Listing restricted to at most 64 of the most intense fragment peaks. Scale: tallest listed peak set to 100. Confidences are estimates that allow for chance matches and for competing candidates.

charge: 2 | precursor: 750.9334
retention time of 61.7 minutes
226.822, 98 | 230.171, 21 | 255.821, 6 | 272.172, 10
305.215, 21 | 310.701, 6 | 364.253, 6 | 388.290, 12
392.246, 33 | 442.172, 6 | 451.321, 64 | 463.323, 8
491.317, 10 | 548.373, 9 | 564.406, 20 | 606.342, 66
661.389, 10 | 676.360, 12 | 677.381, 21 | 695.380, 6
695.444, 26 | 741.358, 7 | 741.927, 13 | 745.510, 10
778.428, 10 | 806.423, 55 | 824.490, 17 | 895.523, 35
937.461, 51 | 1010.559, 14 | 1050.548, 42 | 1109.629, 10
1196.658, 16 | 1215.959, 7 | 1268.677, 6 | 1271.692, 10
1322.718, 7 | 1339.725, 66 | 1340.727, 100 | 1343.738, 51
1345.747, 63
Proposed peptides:
* (tmtpro)-SVDAEMLK(tmtpro) [99%]
Precursor error: +0.5 ppm
Share of listed intensity explained: 49%
Bonds covered: 7 of 7
Protein: FHA domain-containing protein (Bd0031, Q6MRP4)
Fragment matches:
226.822, 98 ? | 230.171, 21 ? | 255.821, 6 ? | 272.172, 10 ?
305.215, 21 tag ion | 310.701, 6 ? | 364.253, 6 a(1)+ | 388.290, 12 ?
392.246, 33 b(1)+ | 442.172, 6 ? | 451.321, 64 y(1)+ | 463.323, 8 a(2)+
491.317, 10 b(2)+ | 548.373, 9 ? | 564.406, 20 y(2)+ | 606.342, 66 b(3)+
661.389, 10 ? | 676.360, 12 ? | 677.381, 21 b(4)+ | 695.380, 6 ?
695.444, 26 y(3)+ | 741.358, 7 ? | 741.927, 13 prec-H2O++ | 745.510, 10 ?
778.428, 10 a(5)+ | 806.423, 55 b(5)+ | 824.490, 17 y(4)+ | 895.523, 35 y(5)+
937.461, 51 b(6)+ | 1010.559, 14 y(6)+ | 1050.548, 42 b(7)+ | 1109.629, 10 y(7)+
1196.658, 16 ? | 1215.959, 7 ? | 1268.677, 6 ? | 1271.692, 10 ?
1322.718, 7 ? | 1339.725, 66 ? | 1340.727, 100 ? | 1343.738, 51 ?
1345.747, 63 ?

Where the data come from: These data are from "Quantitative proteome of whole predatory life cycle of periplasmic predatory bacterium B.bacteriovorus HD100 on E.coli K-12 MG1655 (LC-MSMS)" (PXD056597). Sample species: Bdellovibrio bacteriovorus HD100. Recorded for this sample: strain: HD100 and K-12 MG1655; material: cell pellet; genotype: wild type; medium: Ca/HEPES buffer. Protein digestion was performed with trypsin. Measurements were performed with Orbitrap Fusion Lumos as the instrument.